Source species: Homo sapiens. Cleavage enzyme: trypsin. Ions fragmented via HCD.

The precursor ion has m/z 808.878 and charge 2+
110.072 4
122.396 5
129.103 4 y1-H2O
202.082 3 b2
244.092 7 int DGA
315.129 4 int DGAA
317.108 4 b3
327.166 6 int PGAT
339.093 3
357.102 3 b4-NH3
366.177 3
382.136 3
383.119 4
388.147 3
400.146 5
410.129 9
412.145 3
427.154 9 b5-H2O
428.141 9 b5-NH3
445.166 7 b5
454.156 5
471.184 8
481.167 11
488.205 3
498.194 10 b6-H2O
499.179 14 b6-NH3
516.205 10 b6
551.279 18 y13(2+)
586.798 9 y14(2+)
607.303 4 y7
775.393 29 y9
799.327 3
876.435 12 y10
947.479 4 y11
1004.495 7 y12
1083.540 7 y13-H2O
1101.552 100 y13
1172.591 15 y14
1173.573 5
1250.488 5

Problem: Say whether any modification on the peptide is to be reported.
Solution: No modifications to list.

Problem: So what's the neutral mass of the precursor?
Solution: 1615.741 Da, calculated as (m/z − 1.00728) × 2.

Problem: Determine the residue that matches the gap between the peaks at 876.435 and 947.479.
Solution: Spacing 71.044 -> alanine (A), residue mass 71.037.

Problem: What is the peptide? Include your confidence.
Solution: SNDGAAPGATPASGSAASK
Assignment confidence: confident, 99%

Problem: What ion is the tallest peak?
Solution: The peak at m/z 1101.552 belongs to y13, i.e. the last 13 residues (PGATPASGSAASK), charge 1+.